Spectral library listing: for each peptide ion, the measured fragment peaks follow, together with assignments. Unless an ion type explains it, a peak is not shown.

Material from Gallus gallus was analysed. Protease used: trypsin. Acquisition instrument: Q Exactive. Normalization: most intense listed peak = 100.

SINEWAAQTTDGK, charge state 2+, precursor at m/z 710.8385
147.113	8	y1
159.091	19	immonium W
173.129	100	a2
201.121	35	b2
204.134	19	y2
216.098	17	int(NE-CO)
226.084	17	int(NE-H2O)
244.094	40	int(NE)
315.164	21	b3
319.162	12	y3
420.209	15	y4
430.172	13	int(NEW)
444.209	15	b4
501.211	8	int(NEWA)
521.258	27	y5
632.293	10	y6-NH3
649.316	13	y6
720.352	50	y7
791.389	65	y8
959.451	5	y9-H2O
977.468	47	y9
1106.516	14	y10
1203.530	7	y11-NH3
1220.560	21	y11
Conf.: 0.99